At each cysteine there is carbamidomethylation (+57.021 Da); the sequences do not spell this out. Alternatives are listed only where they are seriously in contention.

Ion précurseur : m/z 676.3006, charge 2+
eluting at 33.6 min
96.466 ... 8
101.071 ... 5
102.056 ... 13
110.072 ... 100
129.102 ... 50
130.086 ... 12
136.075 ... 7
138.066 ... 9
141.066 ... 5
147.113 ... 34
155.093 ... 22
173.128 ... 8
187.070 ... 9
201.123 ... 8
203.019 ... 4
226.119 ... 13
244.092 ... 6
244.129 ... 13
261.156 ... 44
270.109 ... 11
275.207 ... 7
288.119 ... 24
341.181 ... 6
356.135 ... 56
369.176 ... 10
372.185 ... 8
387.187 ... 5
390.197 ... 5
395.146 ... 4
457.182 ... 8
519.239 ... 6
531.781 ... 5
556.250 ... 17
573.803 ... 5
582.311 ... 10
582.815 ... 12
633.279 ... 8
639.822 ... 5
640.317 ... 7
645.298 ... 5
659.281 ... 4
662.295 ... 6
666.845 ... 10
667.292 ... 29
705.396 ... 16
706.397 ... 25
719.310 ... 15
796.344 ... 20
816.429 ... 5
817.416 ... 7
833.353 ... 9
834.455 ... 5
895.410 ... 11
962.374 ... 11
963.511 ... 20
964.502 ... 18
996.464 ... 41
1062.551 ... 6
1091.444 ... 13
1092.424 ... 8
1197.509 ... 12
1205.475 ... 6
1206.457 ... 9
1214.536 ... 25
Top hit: HW[Dioxidation]TVYNEENK
Est. probability: 90%
Alternative assignments: nothing close
Precursor neutral mass: 1350.587 Da
Ion assignments:
96.466 ... 8 unassigned
101.071 ... 5 unassigned
102.056 ... 13 imm(E)
110.072 ... 100 imm(H)
129.102 ... 50 y1-H2O+
130.086 ... 12 y1-NH3+
136.075 ... 7 imm(Y)
138.066 ... 9 unassigned
141.066 ... 5 unassigned
147.113 ... 34 y1+
155.093 ... 22 unassigned
173.128 ... 8 internal-TV-CO
187.070 ... 9 unassigned
201.123 ... 8 internal-TV
203.019 ... 4 unassigned
226.119 ... 13 unassigned
244.092 ... 6 internal-NE
244.129 ... 13 y2-NH3+
261.156 ... 44 y2+
270.109 ... 11 unassigned
275.207 ... 7 unassigned
288.119 ... 24 unassigned
341.181 ... 6 unassigned
356.135 ... 56 b2+
369.176 ... 10 unassigned
372.185 ... 8 y3-H2O+
387.187 ... 5 unassigned
390.197 ... 5 y3+
395.146 ... 4 unassigned
457.182 ... 8 b3+
519.239 ... 6 y4+
531.781 ... 5 unassigned
556.250 ... 17 b4+
573.803 ... 5 unassigned
582.311 ... 10 unassigned
582.815 ... 12 unassigned
633.279 ... 8 y5+
639.822 ... 5 unassigned
640.317 ... 7 unassigned
645.298 ... 5 unassigned
659.281 ... 4 unassigned
662.295 ... 6 unassigned
666.845 ... 10 unassigned
667.292 ... 29 p-H2O++
705.396 ... 16 unassigned
706.397 ... 25 unassigned
719.310 ... 15 b5+
796.344 ... 20 y6+
816.429 ... 5 unassigned
817.416 ... 7 unassigned
833.353 ... 9 b6+
834.455 ... 5 unassigned
895.410 ... 11 y7+
962.374 ... 11 unassigned
963.511 ... 20 unassigned
964.502 ... 18 unassigned
996.464 ... 41 y8+
1062.551 ... 6 unassigned
1091.444 ... 13 b8+
1092.424 ... 8 unassigned
1197.509 ... 12 y9-NH3+
1205.475 ... 6 b9+
1206.457 ... 9 unassigned
1214.536 ... 25 y9+

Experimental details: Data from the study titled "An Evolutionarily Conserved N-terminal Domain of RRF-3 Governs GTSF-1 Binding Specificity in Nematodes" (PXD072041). The study's record names Caenorhabditis briggsae and Pristionchus pacificus. The sample: material: whole animals (gravid adults); genotype: wild type; treatment: IgG control (rabbit IgG); time: adult; extract: immunoprecipitation. The protease used was trypsin. MS2 spectra: HCD, acquired on Q Exactive Plus.